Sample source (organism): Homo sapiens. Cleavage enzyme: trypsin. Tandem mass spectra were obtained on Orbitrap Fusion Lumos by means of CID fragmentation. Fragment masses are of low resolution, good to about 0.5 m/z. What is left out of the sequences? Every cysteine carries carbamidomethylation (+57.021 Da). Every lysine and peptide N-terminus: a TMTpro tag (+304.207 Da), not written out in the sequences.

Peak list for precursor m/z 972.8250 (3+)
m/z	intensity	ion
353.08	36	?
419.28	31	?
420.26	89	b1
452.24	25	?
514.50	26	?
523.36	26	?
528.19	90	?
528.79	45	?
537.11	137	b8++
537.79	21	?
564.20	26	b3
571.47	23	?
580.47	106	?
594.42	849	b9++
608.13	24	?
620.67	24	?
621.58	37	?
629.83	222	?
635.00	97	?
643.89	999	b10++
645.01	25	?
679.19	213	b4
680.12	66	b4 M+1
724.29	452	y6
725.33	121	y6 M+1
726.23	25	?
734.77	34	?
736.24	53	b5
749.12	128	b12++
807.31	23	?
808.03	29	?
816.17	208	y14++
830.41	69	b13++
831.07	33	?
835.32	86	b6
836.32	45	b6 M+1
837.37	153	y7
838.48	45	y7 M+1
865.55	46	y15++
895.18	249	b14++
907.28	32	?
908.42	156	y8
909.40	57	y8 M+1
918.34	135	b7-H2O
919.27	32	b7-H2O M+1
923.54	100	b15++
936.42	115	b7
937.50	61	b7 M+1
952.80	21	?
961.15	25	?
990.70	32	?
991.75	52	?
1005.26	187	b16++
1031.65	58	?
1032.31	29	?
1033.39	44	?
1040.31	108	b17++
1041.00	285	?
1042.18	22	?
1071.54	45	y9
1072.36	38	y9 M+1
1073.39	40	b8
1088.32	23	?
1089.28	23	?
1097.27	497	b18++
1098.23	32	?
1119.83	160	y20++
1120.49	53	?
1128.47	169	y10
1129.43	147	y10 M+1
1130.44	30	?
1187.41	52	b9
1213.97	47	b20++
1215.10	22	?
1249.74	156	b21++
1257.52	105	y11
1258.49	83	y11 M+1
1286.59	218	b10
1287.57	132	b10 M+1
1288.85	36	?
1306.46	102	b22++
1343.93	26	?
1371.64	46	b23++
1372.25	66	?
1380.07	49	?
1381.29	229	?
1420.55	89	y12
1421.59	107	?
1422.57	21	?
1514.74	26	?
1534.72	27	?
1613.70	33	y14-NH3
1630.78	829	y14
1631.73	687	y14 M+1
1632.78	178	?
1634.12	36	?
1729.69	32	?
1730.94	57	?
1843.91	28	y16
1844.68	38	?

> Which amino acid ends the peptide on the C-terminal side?
Arginine (R).

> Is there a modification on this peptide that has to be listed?
None.

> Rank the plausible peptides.
DSGDGVTHNVPIYEGYALPHAIMR
Reliability: firm, 99%